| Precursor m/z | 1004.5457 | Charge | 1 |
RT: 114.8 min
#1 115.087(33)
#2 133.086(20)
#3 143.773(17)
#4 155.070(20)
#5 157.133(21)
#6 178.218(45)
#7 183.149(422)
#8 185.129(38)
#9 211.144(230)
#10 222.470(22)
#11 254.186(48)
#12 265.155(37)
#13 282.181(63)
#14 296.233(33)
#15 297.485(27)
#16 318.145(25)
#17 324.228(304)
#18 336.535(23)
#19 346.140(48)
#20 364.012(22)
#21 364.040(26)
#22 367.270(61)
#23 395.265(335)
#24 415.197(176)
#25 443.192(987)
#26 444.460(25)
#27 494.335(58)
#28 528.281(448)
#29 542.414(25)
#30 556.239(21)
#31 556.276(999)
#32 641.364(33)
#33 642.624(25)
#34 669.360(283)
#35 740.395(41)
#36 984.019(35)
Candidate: [-17.0265]-QYAPLLAVF
Estimated confidence: 99%
Theoretical neutral mass: 1003.5379 Da
Bonds covered: 5 of 8
Organism: Homo sapiens
Fragment ions:
y2 265.16
b3 346.14
b4 443.19
b5 556.28
b6 669.36
b7 740.40
a3 318.15
a4 415.20
a5 528.28
a6 641.36
int(LA-CO) 157.13
int(PL-CO) 183.15
int(LA) 185.13
int(PL) 211.14
int(APL) 282.18
int(PLL) 324.23
int(APLL) 395.27
int(PLLAV) 494.34

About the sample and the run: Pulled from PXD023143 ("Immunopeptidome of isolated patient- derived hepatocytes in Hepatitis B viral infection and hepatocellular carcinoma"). The specimen is from Homo sapiens. Sample details: extract: HLA-I bound peptides (immunoprecipitation). Digestion protocol: none (no protease). Spectra were acquired by HCD fragmentation; the instrument was Orbitrap Fusion Lumos.